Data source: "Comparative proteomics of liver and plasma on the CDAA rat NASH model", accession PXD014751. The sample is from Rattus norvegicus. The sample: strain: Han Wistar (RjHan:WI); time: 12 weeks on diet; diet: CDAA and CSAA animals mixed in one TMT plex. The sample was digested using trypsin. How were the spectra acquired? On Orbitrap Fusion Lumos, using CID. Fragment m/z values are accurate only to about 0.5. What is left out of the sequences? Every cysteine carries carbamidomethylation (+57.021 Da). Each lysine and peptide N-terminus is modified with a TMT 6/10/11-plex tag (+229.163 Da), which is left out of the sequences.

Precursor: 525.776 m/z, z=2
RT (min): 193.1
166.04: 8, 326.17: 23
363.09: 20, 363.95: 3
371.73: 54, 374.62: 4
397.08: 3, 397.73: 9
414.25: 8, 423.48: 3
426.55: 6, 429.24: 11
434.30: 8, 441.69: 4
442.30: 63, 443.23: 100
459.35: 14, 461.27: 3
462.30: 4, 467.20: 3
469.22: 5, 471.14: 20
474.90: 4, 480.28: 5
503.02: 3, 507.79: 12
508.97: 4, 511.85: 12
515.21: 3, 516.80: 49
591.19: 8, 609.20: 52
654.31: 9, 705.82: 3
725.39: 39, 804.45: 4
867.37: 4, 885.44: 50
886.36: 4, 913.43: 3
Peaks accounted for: 166.04 -> y1, 326.17 -> y2, 397.08 -> y3, 609.20 -> y5, 442.30 -> b2, 654.31 -> b4, 725.39 -> b5, 885.44 -> b6, 591.19 -> y5-H2O, 867.37 -> b6-H2O, 414.25 -> a2, 516.80 -> p-H2O²⁺, 886.36 -> b6 13C
Assignment: LVPDACF
P(correct): 99%
Calculated monoisotopic mass: 1049.5419 Da | Intensity explained: 49% | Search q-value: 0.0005 | Species: Rattus norvegicus | Measured neutral mass: 1049.537 Da | Specificity: one end was not made by the enzyme